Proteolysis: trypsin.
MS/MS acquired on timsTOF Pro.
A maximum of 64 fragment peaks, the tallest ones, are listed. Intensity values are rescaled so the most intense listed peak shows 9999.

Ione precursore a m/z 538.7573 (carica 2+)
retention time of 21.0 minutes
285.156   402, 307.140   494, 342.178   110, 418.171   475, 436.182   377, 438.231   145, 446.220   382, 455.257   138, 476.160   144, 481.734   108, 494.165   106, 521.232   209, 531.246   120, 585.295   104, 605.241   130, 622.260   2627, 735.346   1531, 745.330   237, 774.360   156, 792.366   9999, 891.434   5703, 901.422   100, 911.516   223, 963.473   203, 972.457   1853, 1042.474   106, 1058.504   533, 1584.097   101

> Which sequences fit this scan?
NAVGIWEC[+57.0215]K (0.99)

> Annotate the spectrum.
[(285.156, "b3"), (307.140, "y2"), (342.178, "b4"), (418.171, "y3-H2O"), (436.182, "y3"), (438.231, "b5-NH3"), (446.220, "y7++"), (455.257, "b5"), (476.160, "int. WEC[+57.0215]"), (481.734, "y8++"), (605.241, "y4-NH3"), (622.260, "y4"), (735.346, "y5"), (774.360, "y6-H2O"), (792.366, "y6"), (891.434, "y7")]

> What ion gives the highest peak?
m/z 792.366 is labelled y6, which refers to the last 6 residues (GIWECK), charge 1+.

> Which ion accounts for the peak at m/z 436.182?
Identity of m/z 436.182: y3 - the last 3 residues (ECK), charge 1+.